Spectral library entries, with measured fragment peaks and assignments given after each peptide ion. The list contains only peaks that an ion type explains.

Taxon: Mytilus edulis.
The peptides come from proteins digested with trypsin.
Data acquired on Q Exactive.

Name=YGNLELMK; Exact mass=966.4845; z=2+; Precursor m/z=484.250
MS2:
84.044=5 [E-H2O immonium]
84.081=13 [K-NH3 immonium]
86.096=48 [L/I immonium]
87.055=5 [N immonium]
102.055=3 [E immonium]
104.053=13 [M immonium]
129.102=13 [y1-H2O]
130.086=8 [y1-NH3]
136.075=100 [Y immonium]
147.112=17 [y1]
172.071=3 [internal GN]
193.096=5 [a2]
200.139=2 [internal NL-CO]
215.138=4 [internal LE-CO]
221.090=5 [b2]
228.133=3 [internal NL]
243.133=9 [internal LE]
278.151=6 [y2]
335.133=2 [b3]
356.216=2 [internal LEL]
357.175=3 [internal NLE]
391.237=4 [y3]
414.197=4 [internal GNLE]
520.276=3 [y4]
747.407=3 [y6]
804.425=9 [y7]
//
Match confidence: secure

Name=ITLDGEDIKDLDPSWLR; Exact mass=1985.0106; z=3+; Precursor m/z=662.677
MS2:
175.119=11 [y1]
187.143=18 [a2]
197.128=6 [b2-H2O]
213.085=2 [internal DP]
215.139=12 [b2]
288.202=2 [y2]
302.097=7 [internal DGE]
357.211=2 [internal DIK]
387.189=2 [internal TLDG]
417.124=9 [internal DGED]
474.284=2 [y3]
565.301=2 [y9++]
621.847=2 [y10++]
658.366=100 [y5]
772.395=6 [y13++]
773.390=9 [y6]
829.902=9 [y14++]
886.445=18 [y15++]
936.963=8 [y16++]
1001.498=22 [y8]
1129.602=17 [y9]
1242.693=3 [y10]
//
Match confidence: secure

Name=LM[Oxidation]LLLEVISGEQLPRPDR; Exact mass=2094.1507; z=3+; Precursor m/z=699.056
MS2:
175.118=36 [y1]
197.128=20 [b2-CH4SO]
199.180=29 [internal LL-CO]
201.123=9 [internal IS]
227.175=34 [internal LL]
229.118=7 [internal EV]
233.131=9 [a2]
243.134=27 [internal LE]
261.126=100 [b2]
310.212=13 [b3-CH4SO]
340.259=9 [internal LLL]
342.201=15 [internal LEV]
356.216=9 [internal LLE]
374.210=79 [b3]
387.198=19 [y3]
441.252=11 [y7++]
455.284=9 [internal LLEV]
459.300=10 [a4]
469.302=8 [internal LLLE]
487.294=14 [b4]
534.282=8 [y9++]
577.800=28 [y10++]
622.340=7 [y5-H2O]
623.326=26 [y5-NH3]
634.341=37 [y11++]
683.873=55 [y12++]
739.388=13 [y13-H2O++]
748.394=76 [y13++]
796.427=8 [y14-NH3++]
804.938=91 [y14++]
805.437=100 [y14++ 13C]
861.479=60 [y15++]
864.473=10 [y7-NH3]
909.513=7 [y16-NH3++]
918.021=89 [y16++]
1050.528=13 [y9-NH3]
1137.567=33 [y10-NH3]
1154.587=8 [y10]
1250.649=16 [y11-NH3]
//
Match confidence: secure